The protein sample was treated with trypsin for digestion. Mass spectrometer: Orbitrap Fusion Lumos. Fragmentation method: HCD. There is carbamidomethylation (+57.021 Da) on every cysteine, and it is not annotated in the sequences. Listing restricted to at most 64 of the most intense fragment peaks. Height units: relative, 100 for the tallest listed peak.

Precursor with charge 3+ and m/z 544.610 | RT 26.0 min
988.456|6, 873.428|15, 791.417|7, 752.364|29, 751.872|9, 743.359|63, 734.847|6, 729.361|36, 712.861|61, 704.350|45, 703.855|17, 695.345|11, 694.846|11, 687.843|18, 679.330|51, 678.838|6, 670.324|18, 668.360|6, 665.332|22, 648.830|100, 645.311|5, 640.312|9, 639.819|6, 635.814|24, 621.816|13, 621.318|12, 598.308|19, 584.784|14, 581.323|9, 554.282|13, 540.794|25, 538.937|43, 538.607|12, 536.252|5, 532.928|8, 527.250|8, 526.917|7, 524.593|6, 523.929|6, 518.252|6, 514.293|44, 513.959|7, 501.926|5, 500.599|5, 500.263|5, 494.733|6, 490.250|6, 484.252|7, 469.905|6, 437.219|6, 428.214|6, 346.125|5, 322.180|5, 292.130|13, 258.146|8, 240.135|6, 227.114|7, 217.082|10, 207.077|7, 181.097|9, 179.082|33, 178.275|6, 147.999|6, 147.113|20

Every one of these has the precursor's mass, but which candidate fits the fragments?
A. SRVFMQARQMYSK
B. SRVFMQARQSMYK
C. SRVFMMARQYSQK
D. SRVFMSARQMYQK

C
Counting the matched b and y ions gives 5 for A, 5 for B, 10 for C and 6 for D.

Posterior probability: 99%
Peak labels: [(147.113, "y1"), (227.114, "b2-NH3"), (258.146, "y2-NH3"), (490.250, "b8^2"), (538.607, "parent-H2O^3"), (538.937, "parent-NH3^3"), (554.282, "b9^2"), (621.318, "b5"), (635.814, "b10^2"), (645.311, "y10^2"), (670.324, "b11-H2O^2"), (679.330, "b11^2"), (694.846, "y11^2"), (695.345, "y11^2+i"), (734.847, "b12-NH3^2"), (743.359, "b12^2"), (752.364, "b6"), (791.417, "y6-H2O")]